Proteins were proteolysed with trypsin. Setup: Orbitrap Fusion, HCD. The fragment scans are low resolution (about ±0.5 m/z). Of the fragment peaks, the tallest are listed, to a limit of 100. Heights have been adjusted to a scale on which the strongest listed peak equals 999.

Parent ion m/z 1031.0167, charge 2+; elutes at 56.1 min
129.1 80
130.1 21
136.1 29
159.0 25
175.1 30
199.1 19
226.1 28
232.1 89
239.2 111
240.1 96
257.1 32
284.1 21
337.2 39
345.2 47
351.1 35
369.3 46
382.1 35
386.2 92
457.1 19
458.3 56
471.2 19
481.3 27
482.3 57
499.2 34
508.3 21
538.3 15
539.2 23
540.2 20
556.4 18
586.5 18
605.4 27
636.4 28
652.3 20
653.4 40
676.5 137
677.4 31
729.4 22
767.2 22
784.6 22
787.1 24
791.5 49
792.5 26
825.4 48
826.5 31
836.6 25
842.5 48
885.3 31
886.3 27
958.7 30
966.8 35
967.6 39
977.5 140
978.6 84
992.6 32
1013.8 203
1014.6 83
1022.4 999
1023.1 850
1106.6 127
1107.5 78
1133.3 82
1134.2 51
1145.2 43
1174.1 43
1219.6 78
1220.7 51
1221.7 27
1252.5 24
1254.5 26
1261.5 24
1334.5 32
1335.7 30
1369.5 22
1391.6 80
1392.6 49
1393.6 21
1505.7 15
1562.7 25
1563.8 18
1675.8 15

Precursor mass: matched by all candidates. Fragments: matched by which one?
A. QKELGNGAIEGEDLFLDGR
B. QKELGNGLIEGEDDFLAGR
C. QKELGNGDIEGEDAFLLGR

Candidate C, QKELGNGDIEGEDAFLLGR. The number of matched b and y ions is 12 for A, 13 for B and 21 for C.

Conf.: near certain, 99%
Annotation: 175.1: y1; 232.1: y2; 239.2: b2-H2O; 257.1: b2; 345.2: y3; 369.3: b3-NH3; 386.2: b3; 458.3: y4; 481.3: b4-H2O; 482.3: b4-NH3; 499.2: b4; 538.3: b5-H2O; 539.2: b5-NH3; 605.4: y5; 652.3: b6-H2O; 653.4: b6-NH3; 676.5: y6; 677.4: y6 13C; 791.5: y7; 792.5: y7 13C; 825.4: b8-NH3; 826.5: b8-NH3 13C; 842.5: b8; 977.5: y9; 978.6: y9 13C; 1022.4: precursor-H2O^2+; 1106.6: y10; 1107.5: y10 13C; 1219.6: y11; 1220.7: y11 13C; 1252.5: b12-H2O; 1391.6: y13; 1392.6: y13 13C; 1505.7: y14; 1562.7: y15; 1563.8: y15 13C; 1675.8: y16